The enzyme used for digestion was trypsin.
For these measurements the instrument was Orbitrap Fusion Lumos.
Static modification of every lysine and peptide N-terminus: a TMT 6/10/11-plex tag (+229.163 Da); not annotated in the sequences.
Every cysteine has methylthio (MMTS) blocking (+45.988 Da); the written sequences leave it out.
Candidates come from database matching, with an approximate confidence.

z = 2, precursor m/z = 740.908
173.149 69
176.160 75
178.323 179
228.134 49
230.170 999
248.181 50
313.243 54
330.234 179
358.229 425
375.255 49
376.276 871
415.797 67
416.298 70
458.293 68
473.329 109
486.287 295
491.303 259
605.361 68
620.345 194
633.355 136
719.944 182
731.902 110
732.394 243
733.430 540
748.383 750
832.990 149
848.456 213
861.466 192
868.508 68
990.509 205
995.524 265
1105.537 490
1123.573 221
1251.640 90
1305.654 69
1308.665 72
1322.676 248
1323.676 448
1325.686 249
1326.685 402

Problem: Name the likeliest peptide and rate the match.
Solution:
- QQFDLEN(deam)K, 99%

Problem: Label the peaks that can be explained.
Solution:
ion	m/z
y1+	376.276
y2+	491.303
y3+	620.345
y4+	733.430
y5+	848.456
y6+	995.524
b1+	358.229
b2+	486.287
b3+	633.355
b4+	748.383
b5+	861.466
b6+	990.509
b7+	1105.537
a1+	330.234
a2+	458.293
a3+	605.361
precursor-H2O++	731.902
precursor-NH3++	732.394
cleaved tag	230.170

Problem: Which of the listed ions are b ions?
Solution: b1, b2, b3, b4, b5, b6 and b7.

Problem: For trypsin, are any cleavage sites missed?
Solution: No, none.